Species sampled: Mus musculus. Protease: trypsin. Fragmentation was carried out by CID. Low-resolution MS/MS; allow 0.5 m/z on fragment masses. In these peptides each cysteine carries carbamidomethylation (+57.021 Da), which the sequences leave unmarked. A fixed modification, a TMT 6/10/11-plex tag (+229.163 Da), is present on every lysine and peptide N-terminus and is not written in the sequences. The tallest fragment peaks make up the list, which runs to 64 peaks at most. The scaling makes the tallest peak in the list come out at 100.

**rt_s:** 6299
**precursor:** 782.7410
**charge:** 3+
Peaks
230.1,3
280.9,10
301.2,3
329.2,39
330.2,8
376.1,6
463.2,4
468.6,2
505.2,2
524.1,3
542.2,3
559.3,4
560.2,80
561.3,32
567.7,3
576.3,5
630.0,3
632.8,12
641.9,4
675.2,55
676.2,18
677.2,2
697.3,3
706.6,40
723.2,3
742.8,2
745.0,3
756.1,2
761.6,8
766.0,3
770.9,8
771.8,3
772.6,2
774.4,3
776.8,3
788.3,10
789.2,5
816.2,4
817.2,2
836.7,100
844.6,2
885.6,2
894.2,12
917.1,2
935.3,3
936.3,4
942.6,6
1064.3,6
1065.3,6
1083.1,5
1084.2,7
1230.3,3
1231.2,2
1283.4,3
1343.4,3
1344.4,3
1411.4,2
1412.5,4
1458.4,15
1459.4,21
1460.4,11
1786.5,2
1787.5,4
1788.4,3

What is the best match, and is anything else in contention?
VPGFGETFSMEFLDPSK - 99%

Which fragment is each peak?
y1 +K (376.1), y2 +S (463.2), y3 +P (560.2), y3++ (280.9), y4 +D (675.2), y5 +L (788.3), y6 +F (935.3), y11++ (766.0), b1 +V (329.2), b4 +PGF (630.0), b6 +GE (816.2), b9++ +TFS (576.3), b11 +ME (1411.4), b11++ (706.6), b13++ +FL (836.7), b14++ +D (894.2), y3-H2O (542.2), b11-H2O++ (697.3), a1 (301.2), b10-H2O++ or y9-H2O++ (632.8), y3 M+1 (561.3), y4 M+1 (676.2), y5 M+1 (789.2), b6 M+1 (817.2)

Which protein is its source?
Lysosomal phospholipase A and acyltransferase (Pla2g15, Q8VEB4), residues 115 to 131.

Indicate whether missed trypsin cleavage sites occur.
None present.